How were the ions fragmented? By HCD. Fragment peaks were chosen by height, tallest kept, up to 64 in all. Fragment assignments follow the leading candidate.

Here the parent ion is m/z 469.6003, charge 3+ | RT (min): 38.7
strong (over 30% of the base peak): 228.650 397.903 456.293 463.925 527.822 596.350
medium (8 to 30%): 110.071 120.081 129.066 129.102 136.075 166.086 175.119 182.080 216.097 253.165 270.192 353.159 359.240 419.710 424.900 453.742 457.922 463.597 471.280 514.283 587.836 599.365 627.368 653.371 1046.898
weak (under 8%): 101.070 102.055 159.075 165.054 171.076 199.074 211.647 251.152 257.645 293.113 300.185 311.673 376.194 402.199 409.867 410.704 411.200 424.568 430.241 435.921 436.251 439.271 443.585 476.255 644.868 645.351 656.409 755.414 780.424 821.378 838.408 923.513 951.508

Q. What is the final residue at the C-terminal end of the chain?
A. Residue: arginine (R).

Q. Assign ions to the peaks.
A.
* 102.06 = E immonium
* 110.07 = H immonium
* 175.12 = y1
* 199.07 = b2-NH3
* 216.10 = b2
* 228.65 = y4++
* 251.15 = internal-HI
* 270.19 = y2-H2O
* 311.67 = b5++
* 353.16 = b3
* 359.24 = y3
* 376.19 = b6++
* 397.90 = y10+++
* 410.70 = b7-H2O++
* 411.20 = b7-NH3++
* 419.71 = b7++
* 439.27 = y4-NH3
* 456.29 = y4
* 463.60 = p-H2O+++
* 463.93 = p-NH3+++
* 471.28 = y8++
* 476.26 = b8++
* 527.82 = y9++
* 587.84 = y10-NH3++
* 596.35 = y10++
* 653.37 = y11++
* 656.41 = y6
* 838.41 = b7
* 951.51 = b8

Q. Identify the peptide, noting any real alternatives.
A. TNHIRESLPALR
Probability: 99%